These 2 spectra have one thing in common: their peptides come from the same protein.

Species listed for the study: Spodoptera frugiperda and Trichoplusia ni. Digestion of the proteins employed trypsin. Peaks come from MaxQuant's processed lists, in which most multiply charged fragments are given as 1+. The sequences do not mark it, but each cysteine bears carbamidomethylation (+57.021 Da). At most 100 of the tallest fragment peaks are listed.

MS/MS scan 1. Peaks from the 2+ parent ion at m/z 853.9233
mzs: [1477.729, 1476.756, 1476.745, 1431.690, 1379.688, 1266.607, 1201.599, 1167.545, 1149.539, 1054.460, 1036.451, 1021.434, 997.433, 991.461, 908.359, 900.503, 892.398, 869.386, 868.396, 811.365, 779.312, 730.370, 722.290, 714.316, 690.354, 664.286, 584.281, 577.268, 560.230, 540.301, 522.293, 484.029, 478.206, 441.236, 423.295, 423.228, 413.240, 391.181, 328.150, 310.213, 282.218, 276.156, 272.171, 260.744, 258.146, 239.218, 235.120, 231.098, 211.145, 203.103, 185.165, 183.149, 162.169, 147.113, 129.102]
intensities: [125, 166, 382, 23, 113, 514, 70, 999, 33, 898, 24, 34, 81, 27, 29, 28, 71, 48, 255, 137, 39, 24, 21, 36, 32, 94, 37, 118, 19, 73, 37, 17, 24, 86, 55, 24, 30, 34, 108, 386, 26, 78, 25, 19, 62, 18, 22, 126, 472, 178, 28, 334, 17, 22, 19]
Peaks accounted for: 129.102 = y1-H2O; 147.113 = y1; 183.149 = PL-CO internal; 203.103 = a2; 211.145 = PL internal; 231.098 = b2; 235.120 = PH internal; 258.146 = y2-H2O; 276.156 = y2; 310.213 = PLV internal; 328.150 = b3; 391.181 = y3; 413.240 = a4; 423.228 = b4-H2O; 423.295 = PLVL internal; 441.236 = b4; 522.293 = b5-H2O; 540.301 = b5; 560.230 = y4-NH3; 577.268 = y4; 584.281 = y10++; 690.354 = y12++; 714.316 = y5; 730.370 = y13-NH3++; 811.365 = y6; 868.396 = y7; 997.433 = y8; 1036.451 = y9-H2O; 1054.460 = y9; 1149.539 = y10-H2O; 1167.545 = y10; 1266.607 = y11; 1379.688 = y12; 1431.690 = b13; 1476.745 = y13
Putative peptide: TEPLVLGEGPHWDEK - 0.99

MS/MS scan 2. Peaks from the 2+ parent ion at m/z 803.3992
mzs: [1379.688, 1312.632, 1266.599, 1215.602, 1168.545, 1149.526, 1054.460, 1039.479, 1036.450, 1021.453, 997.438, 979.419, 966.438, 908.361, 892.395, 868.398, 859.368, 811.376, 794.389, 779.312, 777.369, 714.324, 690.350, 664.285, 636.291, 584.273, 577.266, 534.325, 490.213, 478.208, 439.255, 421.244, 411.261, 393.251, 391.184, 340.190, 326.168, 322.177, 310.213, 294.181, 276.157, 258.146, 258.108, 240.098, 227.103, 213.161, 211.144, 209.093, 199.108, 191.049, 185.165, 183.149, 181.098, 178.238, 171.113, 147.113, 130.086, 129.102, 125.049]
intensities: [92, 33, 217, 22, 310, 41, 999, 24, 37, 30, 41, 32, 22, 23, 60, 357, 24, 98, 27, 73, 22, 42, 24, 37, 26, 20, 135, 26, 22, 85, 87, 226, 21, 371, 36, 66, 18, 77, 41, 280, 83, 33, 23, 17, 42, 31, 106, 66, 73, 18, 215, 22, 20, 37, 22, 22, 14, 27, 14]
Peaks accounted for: 129.102 = y1-H2O; 130.086 = y1-NH3; 147.113 = y1; 171.113 = LG internal; 183.149 = PL-CO internal; 185.165 = LV-CO internal; 199.108 = a2; 209.093 = b2-H2O; 211.144 = PL internal; 213.161 = LV internal; 227.103 = b2; 258.146 = y2-H2O; 276.157 = y2; 310.213 = PLV internal; 322.177 = b3-H2O; 340.190 = b3; 391.184 = y3; 411.261 = a4; 421.244 = b4-H2O; 439.255 = b4; 490.213 = y8-H2O++; 534.325 = b5-H2O; 577.266 = y4; 584.273 = y10++; 690.350 = y12++; 714.324 = y5; 794.389 = precursor-H2O++; 811.376 = y6; 868.398 = y7; 979.419 = y8-H2O; 997.438 = y8; 1036.450 = y9-H2O; 1054.460 = y9; 1149.526 = y10-H2O; 1215.602 = b11; 1266.599 = y11; 1312.632 = b12-H2O; 1379.688 = y12
Putative peptide: EPLVLGEGPHWDEK - 0.99

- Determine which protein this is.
  Regucalcin (LOC113500261, A0A7E5W7X7, Trichoplusia ni).

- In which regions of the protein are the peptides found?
  TEPLVLGEGPHWDEK (31-45), EPLVLGEGPHWDEK (32-45).

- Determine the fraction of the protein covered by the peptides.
  Sequence coverage: 15/325 residues, 5%.